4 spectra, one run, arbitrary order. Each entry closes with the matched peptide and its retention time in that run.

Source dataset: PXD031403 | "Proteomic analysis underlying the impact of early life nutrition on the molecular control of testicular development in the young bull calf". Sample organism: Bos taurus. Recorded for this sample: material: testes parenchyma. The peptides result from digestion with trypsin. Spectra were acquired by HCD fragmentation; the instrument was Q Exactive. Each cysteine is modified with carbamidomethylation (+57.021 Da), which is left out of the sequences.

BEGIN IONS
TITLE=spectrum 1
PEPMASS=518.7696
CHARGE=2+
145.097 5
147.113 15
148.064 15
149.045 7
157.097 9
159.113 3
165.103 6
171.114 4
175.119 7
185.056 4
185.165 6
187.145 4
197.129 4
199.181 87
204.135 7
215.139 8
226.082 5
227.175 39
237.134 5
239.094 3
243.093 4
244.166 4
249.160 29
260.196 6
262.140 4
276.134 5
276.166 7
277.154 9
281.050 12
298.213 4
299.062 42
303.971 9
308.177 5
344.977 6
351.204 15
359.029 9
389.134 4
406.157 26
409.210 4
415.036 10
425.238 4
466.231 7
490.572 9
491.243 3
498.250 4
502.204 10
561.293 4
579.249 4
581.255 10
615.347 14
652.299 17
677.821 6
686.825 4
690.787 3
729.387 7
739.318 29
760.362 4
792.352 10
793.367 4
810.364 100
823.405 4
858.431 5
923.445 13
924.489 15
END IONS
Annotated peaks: 147.113 (y(1)); 204.135 (y(2)); 351.204 (y(3)); 466.231 (y(4)); 581.255 (y(5)); 652.299 (y(6)); 739.318 (y(7)); 810.364 (y(8)); 923.445 (y(9)); 227.175 (b(2)); 298.213 (b(3)); 792.352 (y(8)-H2O); 199.181 (a(2)); 389.134 (internal-SADD)
Call: LLASADDFGK (prob. 99%)
RT: 47.1 min

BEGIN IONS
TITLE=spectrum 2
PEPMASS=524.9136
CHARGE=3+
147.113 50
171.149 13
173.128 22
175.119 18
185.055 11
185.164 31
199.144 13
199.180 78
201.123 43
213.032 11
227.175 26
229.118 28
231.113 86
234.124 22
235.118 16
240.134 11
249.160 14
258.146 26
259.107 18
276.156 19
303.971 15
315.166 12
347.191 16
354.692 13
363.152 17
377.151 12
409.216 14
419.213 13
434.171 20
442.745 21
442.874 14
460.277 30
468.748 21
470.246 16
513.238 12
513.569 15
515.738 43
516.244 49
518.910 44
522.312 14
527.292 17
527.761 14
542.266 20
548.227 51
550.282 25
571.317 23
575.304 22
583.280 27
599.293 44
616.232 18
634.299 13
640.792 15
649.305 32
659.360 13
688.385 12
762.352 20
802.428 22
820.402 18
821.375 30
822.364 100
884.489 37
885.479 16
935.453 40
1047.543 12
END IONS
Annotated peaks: 147.113 (y(1)); 276.156 (y(2)); 347.191 (y(3)); 460.277 (y(4)); 575.304 (y(5)); 688.385 (y(6)); 802.428 (y(7)); 470.246 (y(8) 2+); 527.761 (y(9) 2+); 258.146 (y(2)-H2O); 583.280 (y(10)-NH3 2+); 259.107 (b(2)-NH3); 616.232 (b(5)-H2O); 377.151 (b(6)-H2O 2+); 434.171 (b(7)-H2O 2+); 548.227 (b(9)-H2O 2+); 518.910 (prec-H2O 3+)
Call: QFDQDHNLDLAEK (prob. 99%)
RT: 42.5 min

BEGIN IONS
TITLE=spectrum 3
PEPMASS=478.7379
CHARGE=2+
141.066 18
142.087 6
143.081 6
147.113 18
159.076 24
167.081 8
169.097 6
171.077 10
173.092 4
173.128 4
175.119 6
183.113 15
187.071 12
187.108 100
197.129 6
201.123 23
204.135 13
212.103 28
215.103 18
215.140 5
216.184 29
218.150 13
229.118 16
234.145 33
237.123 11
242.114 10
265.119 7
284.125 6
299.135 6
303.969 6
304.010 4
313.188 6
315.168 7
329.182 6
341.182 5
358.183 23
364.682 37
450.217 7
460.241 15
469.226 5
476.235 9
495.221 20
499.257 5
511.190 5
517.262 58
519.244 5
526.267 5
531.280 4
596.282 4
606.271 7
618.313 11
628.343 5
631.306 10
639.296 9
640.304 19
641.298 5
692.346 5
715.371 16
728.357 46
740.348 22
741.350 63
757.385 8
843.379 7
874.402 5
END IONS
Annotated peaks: 147.113 (y(1)); 234.145 (y(2)); 517.262 (y(5)); 631.306 (y(6)); 728.357 (y(7)); 364.682 (y(7) 2+); 843.379 (y(8)); 229.118 (b(2)); 201.123 (a(2)); 284.125 (internal-PAD); 495.221 (internal-PNPAD)
Call: IDPNPADSK (prob. 99%)
RT: 21.7 min

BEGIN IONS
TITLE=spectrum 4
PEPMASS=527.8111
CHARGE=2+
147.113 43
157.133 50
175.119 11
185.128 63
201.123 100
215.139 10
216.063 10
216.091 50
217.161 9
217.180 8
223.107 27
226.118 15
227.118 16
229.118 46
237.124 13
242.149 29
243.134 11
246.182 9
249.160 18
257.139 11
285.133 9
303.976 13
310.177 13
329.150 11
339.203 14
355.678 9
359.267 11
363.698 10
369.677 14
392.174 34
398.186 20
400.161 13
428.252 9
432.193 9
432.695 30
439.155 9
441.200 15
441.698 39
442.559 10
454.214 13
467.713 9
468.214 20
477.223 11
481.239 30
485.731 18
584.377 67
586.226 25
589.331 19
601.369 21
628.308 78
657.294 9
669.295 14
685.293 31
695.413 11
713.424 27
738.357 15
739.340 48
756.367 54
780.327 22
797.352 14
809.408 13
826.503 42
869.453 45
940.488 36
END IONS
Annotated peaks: 147.113 (y(1)); 246.182 (y(2)); 359.267 (y(3)); 584.377 (y(5)); 713.424 (y(6)); 826.503 (y(7)); 229.118 (b(2)); 695.413 (y(6)-H2O); 201.123 (a(2)); 339.203 (internal-PQI)
Call: DLLEPQIVK (prob. 99%)
Looks chimeric with: LAIQFGNYK, charge 2, m/z 527.29; its peaks: 185.128 (b(2)); 310.177 (y(2)); 481.239 (y(4)); 628.308 (y(5)); 756.367 (y(6)); 869.453 (y(7)); 940.488 (y(8))
RT: 65.5 min